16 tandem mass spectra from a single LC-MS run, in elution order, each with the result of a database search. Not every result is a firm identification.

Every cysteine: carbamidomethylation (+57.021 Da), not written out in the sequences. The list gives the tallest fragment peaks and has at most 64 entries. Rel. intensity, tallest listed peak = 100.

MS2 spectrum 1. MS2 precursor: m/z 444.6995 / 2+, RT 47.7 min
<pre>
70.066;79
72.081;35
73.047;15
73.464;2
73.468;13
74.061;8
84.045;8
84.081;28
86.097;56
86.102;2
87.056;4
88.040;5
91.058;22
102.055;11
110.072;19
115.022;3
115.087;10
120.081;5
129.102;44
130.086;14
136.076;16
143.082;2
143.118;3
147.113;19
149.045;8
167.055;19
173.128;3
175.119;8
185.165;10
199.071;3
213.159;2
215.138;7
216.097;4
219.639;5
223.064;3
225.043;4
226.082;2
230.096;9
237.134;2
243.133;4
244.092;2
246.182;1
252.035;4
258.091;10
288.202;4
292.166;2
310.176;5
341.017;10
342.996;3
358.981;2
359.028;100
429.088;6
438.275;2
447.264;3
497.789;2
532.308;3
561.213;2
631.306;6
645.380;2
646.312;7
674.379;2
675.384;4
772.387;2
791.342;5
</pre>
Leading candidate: PCYGTYK
P(correct): 40%
Also possible: nothing close
Explained peaks: imm. P = 70.066, imm. T = 74.061, imm. K-17 = 84.081, y1-18 = 129.102, y1-17 = 130.086, imm. Y = 136.076, y1 = 147.113, a2 = 230.096, b2 = 258.091, y2-18 = 292.166, y2 = 310.176, b5-18 = 561.213, y5 = 631.306, y6 = 791.342

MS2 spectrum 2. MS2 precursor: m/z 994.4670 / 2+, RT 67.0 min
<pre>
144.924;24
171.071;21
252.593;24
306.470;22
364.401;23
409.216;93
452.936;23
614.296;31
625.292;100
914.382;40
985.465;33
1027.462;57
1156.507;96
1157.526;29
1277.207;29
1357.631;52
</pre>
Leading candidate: KGESQTSLELSSDTDFSR via the M+1 peak
P(correct): 90%
Also possible: nothing close
Matched intensity: 55%
Bonds covered: 5 of 17
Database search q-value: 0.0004
Explained peaks: y3 = 409.216, y5 = 625.292, y8 = 914.382, y9 = 1027.462, y10 = 1156.507

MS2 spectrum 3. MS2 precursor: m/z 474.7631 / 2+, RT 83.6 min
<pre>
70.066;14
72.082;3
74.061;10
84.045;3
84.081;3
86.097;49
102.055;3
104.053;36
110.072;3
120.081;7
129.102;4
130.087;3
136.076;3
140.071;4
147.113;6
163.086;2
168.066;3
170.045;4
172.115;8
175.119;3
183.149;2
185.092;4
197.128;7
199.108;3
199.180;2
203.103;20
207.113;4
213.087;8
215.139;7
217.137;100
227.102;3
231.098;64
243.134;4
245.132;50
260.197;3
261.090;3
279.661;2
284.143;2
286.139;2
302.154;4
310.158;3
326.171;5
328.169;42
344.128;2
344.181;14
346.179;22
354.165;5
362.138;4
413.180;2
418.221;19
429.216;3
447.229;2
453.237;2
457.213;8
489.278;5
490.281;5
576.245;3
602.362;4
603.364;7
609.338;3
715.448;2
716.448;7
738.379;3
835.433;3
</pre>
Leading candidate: LPEWYIK
P(correct): 70%
Also possible: nothing close
Explained peaks: imm. P = 70.066, imm. E-18 = 84.045, imm. K-17 = 84.081, imm. L/I = 86.097, imm. E = 102.055, y1-18 = 129.102, y1-17 = 130.087, imm. Y = 136.076, y1 = 147.113, a2 = 183.149, y2 = 260.197, y6^2 = 418.221, y4 = 609.338, y5 = 738.379, y6 = 835.433

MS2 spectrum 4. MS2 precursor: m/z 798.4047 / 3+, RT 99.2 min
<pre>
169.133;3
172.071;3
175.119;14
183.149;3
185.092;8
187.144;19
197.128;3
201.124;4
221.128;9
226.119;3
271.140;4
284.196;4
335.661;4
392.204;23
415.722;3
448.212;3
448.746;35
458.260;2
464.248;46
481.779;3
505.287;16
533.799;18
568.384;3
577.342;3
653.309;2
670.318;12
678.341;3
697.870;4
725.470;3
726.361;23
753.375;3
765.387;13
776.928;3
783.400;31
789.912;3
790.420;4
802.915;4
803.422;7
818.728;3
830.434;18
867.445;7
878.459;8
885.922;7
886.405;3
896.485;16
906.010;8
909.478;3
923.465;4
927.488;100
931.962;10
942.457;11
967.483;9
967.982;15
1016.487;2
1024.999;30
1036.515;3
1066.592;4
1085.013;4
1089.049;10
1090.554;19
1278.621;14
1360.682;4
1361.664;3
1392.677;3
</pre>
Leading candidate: TLKDAEENLGETEIRDALFAR via the M+2 peak
P(correct): 90%
Also possible: nothing close
Matched intensity: 25%
Bonds covered: 8 of 20
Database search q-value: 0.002
Source protein: 26S proteasome non-ATPase regulatory subunit 6 (NEMVEDRAFT_v1g195005, A7SZN8)
Explained peaks: y1 = 175.119, a2 = 187.144, b2-18 = 197.128, b4 = 458.260, y5 = 577.342, y19^3 = 726.361, y14^2 = 802.915, y14^2 13C = 803.422, y15^2 = 867.445, y16-17^2 = 923.465, y16^2 = 931.962, y17^2 = 967.483, y17^2 13C = 967.982, y18-17^2 = 1016.487, y18^2 = 1024.999, y19^2 = 1089.049, y12-17 = 1360.682

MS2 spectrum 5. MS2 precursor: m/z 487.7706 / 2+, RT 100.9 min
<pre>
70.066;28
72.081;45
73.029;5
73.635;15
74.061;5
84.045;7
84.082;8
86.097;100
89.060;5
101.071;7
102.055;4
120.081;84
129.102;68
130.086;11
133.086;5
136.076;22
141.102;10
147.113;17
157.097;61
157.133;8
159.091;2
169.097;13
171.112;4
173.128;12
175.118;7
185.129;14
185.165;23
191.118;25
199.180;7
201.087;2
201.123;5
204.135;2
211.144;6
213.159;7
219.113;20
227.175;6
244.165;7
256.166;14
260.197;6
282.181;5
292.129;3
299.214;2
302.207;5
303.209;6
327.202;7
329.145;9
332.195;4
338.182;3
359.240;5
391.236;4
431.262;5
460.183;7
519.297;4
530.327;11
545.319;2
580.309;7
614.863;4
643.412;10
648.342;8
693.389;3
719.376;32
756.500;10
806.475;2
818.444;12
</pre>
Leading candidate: [Carbamyl]-LVAEQMIK
P(correct): 90%
Also possible: nothing close
Error: -0.0 ppm
Matched intensity: 51%
Bonds covered: 7 of 7
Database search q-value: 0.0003
Source protein: 3-hydroxyacyl-CoA dehydrogenase type-2 (NEMVEDRAFT_v1g163220, A7RVM2)
Explained peaks: imm. V = 72.081, imm. E-18 = 84.045, imm. K-17 = 84.082, imm. L/I = 86.097, imm. Q = 101.071, imm. E = 102.055, a1 = 129.102, y1-17 = 130.086, y1 = 147.113, b1 = 157.097, internal VA = 171.112, internal AE = 201.087, b2 = 256.166, y2 = 260.197, b3 = 327.202, internal AEQ = 329.145, y3 = 391.236, internal AEQM = 460.183, y4 = 519.297, y5 = 648.342, y6 = 719.376, y7 = 818.444

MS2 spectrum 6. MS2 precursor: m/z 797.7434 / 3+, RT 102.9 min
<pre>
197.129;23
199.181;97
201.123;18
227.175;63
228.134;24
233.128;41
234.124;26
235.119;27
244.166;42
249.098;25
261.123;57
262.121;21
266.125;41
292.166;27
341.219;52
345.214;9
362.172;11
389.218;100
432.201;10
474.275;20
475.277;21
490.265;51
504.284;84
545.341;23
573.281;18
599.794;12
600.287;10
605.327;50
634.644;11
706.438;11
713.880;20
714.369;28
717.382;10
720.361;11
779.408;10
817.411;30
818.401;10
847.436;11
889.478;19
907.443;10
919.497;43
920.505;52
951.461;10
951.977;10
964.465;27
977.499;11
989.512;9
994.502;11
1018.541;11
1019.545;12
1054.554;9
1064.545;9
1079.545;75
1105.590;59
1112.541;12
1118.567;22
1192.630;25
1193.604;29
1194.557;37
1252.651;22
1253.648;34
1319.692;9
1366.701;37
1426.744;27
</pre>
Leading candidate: HQFAYAVFPHIGSFQDSGLIR via the M+1 peak
P(correct): 90%
Also possible: nothing close
Matched intensity: 19%
Bonds covered: 7 of 20
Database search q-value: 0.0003
Source protein: Alpha-mannosidase 2C1 (NEMVEDRAFT_v1g173865, A7SSJ0)
Explained peaks: b2-17 = 249.098, b2 = 266.125, y5 = 545.341, b10^2 = 599.794, y13^2 = 713.880, b7 = 817.411, b8 = 964.465, y18^2 = 989.512, y10 = 1079.545, y20-17^2 = 1118.567, y11 = 1192.630, y13 = 1426.744

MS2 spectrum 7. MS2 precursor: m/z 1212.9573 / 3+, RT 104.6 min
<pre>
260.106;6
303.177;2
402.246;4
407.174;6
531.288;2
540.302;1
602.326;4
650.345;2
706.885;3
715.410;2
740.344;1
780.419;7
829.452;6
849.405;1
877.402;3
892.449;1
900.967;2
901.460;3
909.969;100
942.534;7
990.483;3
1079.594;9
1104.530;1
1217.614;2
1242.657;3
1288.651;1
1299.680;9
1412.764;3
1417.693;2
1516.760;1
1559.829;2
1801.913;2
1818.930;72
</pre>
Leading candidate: VRGEERPLSIMEGIELRGGCSGGFISFEAVVQR via the M+1 peak
P(correct): 35%
Also possible: nothing close
Explained peaks: y2 = 303.177, y3 = 402.246

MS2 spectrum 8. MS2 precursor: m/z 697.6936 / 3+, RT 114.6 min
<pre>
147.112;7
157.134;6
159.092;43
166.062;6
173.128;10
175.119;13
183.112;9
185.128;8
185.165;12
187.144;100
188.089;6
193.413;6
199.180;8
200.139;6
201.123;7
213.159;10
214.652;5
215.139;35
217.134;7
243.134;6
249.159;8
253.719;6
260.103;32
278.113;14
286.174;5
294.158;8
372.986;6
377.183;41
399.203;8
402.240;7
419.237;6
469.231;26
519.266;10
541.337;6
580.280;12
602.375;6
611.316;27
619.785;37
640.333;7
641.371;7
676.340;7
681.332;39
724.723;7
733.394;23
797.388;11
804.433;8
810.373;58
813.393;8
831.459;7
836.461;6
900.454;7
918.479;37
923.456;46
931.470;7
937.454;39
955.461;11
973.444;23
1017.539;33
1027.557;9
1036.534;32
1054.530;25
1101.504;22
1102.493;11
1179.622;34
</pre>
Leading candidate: RDPELWASVLLETNQYR via the M+1 peak
P(correct): 99%
Also possible: nothing close
Matched intensity: 36%
Bonds covered: 9 of 16
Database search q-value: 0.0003
Source protein: Clathrin heavy chain (NEMVEDRAFT_v1g163153, A7RVC0)
Explained peaks: imm. W = 159.092, y1 = 175.119, b6^2 = 399.203, b8-18^2 = 469.231, y4 = 580.280, b5 = 611.316, y5 = 681.332, b6 = 797.388, y6 = 810.373, y7 = 923.456, b8-18 = 937.454, b8 = 955.461, y8 = 1036.534, b9 = 1054.530

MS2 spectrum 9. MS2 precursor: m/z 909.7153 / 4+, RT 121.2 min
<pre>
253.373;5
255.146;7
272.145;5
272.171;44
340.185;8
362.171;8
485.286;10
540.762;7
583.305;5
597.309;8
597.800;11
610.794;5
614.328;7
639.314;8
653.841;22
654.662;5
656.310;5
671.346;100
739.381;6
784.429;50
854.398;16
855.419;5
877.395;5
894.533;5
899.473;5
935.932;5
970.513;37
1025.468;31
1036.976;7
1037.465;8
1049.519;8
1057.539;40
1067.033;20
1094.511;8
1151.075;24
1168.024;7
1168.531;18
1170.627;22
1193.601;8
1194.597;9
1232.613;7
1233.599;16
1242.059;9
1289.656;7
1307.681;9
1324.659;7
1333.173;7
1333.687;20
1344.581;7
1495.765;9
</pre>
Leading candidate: KNHPYDVPEIISTPIEQGNPAYLSWIGENVPR via the M+2 peak
P(correct): 90%
Also possible: nothing close
Matched intensity: 66%
Bonds covered: 14 of 31
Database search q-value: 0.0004
Source protein: Protein CutA homolog (NEMVEDRAFT_v1g247162, A7SSM1)
Explained peaks: y2-17 = 255.146, y2 = 272.171, internal PEI = 340.185, y4 = 485.286, b9^2 = 540.762, b10^2 = 597.309, y5 = 614.328, b11^2 = 653.841, b17^3 = 654.662, y6 = 671.346, b13-17^2 = 739.381, y7 = 784.429, y8 = 970.513, y9 = 1057.539, b19^2 = 1067.033, b21^2 = 1151.075, y10 = 1170.627, b10 = 1193.601, b10 13C = 1194.597, b22^2 = 1232.613, b11-17 = 1289.656, y24-18^2 = 1333.173, y11 = 1333.687

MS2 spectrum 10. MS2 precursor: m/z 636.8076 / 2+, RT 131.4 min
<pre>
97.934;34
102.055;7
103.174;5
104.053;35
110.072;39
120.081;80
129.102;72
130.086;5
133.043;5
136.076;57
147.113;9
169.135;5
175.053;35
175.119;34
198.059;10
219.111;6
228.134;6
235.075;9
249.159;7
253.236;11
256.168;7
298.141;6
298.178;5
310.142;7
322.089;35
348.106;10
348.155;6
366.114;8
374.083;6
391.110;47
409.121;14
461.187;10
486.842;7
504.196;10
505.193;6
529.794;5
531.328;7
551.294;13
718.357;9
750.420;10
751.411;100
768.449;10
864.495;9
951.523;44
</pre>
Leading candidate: [Carbamyl]-MM[Oxidation]SLLSYVNR
P(correct): 90%
Also possible: nothing close
Error: +0.3 ppm
Matched intensity: 51%
Bonds covered: 6 of 9
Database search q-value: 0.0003
Explained peaks: imm. M = 104.053, imm. Y = 136.076, b1 = 175.053, y1 = 175.119, internal M[Oxidation]S = 235.075, b2 = 322.089, b3-18 = 391.110, b3 = 409.121, b4-18 = 504.196, y4 = 551.294, y6 = 751.411, y7 = 864.495, y8 = 951.523

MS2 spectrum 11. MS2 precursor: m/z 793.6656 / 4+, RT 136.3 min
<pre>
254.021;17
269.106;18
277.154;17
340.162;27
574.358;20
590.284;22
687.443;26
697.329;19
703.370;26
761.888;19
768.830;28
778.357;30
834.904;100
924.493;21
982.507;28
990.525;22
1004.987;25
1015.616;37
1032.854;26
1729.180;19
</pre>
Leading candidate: HMVYADDTSALHTILPNQFGASLLNSLLK via the M+2 peak
P(correct): 55%
Also possible: nothing close
Explained peaks: b2 = 269.106, internal PNQ = 340.162, y5 = 574.358, y6 = 687.443, b14^2 = 778.357, b15^2 = 834.904, y10 = 1015.616

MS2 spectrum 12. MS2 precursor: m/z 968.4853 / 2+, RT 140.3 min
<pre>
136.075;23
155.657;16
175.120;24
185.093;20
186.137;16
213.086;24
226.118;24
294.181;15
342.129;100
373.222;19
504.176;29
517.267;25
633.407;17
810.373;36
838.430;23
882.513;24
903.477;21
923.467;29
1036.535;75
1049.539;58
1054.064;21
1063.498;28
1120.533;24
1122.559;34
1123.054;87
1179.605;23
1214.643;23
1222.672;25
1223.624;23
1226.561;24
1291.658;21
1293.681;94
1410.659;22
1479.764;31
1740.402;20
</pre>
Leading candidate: DPELWASVLLETNQYR via the M+2 peak
P(correct): 99%
Also possible: nothing close
Matched intensity: 41%
Bonds covered: 8 of 15
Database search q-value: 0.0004
Source protein: Clathrin heavy chain (NEMVEDRAFT_v1g163153, A7RVC0)
Explained peaks: imm. Y = 136.075, y1 = 175.120, a2 = 185.093, b2 = 213.086, b3 = 342.129, y6 = 810.373, y7 = 923.467, y8 = 1036.535, y11 = 1293.681, y12 = 1479.764

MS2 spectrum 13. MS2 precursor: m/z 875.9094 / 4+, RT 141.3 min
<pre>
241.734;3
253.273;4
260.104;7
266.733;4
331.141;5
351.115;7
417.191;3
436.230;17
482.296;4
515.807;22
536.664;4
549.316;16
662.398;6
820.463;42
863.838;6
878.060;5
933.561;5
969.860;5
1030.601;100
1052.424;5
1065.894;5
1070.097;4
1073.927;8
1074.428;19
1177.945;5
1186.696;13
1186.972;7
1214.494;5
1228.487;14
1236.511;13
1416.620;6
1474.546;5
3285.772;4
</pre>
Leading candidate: [Carbamyl]-FCAPSDHCPIMDKDWENPAGVPISAILFGGR
P(correct): 35%
Also possible: nothing close
Explained peaks: b2 = 351.115, y4 = 436.230, internal PISAI = 482.296, y10^2 = 515.807, y5 = 549.316, y6 = 662.398, y8 = 820.463, y9 = 933.561, y10 = 1030.601, b17^2 = 1073.927, b17^2 13C = 1074.428, y12 = 1186.696, b10 = 1228.487, b12 = 1474.546

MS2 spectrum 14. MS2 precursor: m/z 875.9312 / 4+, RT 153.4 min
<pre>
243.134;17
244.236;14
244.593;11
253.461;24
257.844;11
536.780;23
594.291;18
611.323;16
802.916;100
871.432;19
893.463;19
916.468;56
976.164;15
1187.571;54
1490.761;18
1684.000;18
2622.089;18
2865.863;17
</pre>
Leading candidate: LETCAFTSAWQFIKEEASLVDGVTGFHDAIR via the M+2 peak
P(correct): 60%
Also possible: nothing close
Explained peaks: b2 = 243.134, y10^2 = 536.780, y11^2 = 594.291, y5 = 611.323, y8 = 916.468, y11 = 1187.571

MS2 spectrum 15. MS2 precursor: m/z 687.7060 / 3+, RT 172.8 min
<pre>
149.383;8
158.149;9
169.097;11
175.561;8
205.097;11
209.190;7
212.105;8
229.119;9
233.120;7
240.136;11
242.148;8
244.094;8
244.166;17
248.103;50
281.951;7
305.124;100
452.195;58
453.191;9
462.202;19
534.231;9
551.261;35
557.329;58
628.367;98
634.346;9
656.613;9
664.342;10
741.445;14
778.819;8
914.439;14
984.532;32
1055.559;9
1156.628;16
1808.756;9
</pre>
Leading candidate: [Carbamyl]-GFGFVLLQTADQIAPAIEK
P(correct): 90%
Also possible: nothing close
Error: +0.9 ppm
Matched intensity: 76%
Bonds covered: 11 of 18
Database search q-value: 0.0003
Source protein: RRM domain-containing protein (NEMVEDRAFT_v1g133819, A7SV94)
Explained peaks: internal AP = 169.097, internal FG = 205.097, internal APA = 240.136, internal LQ = 242.148, internal DQ = 244.094, b2 = 248.103, b3 = 305.124, b4 = 452.195, b5 = 551.261, y5 = 557.329, y6 = 628.367, b6 = 664.342, y7 = 741.445, y9 = 984.532, y10 = 1055.559, y11 = 1156.628

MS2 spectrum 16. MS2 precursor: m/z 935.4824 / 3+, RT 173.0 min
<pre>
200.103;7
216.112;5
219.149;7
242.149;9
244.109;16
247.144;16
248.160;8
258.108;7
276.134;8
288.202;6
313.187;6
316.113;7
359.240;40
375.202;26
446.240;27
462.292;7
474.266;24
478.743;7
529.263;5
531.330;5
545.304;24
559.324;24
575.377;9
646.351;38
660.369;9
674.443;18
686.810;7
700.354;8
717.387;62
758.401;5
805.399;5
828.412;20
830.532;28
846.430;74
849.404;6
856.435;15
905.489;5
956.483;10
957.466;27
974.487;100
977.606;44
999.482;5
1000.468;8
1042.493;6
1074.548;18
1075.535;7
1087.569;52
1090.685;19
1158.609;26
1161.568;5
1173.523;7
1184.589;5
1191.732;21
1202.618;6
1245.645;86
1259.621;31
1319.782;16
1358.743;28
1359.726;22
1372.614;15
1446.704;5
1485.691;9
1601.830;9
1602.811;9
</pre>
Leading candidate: W[Oxidation]ISAIQVCTGKWISAIQEATADALR
P(correct): 25%
Also possible: WISAIQVCTGKW[Oxidation]ISAIQEATADALR, probability 20%
Too few site-determining ions to place the modification firmly.
Explained peaks under the best match: internal IQ = 242.149, internal QE = 258.108, y2 = 288.202, internal AIQ = 313.187, y3 = 359.240, a3 = 375.202, y4 = 474.266, y9-18^2 = 478.743, y5 = 545.304, y6 = 646.351, y7-17 = 700.354, y7 = 717.387, y8-18 = 828.412, y8 = 846.430, b8 = 974.487, b9 = 1075.535, y10 = 1087.569, y11 = 1158.609, y12 = 1245.645, y13 = 1358.743, b12 = 1446.704

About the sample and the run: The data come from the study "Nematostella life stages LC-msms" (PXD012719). The sample was sourced from Nematostella vectensis. The enzyme used for digestion was trypsin. The instrument was Q Exactive, and the fragmentation method was HCD.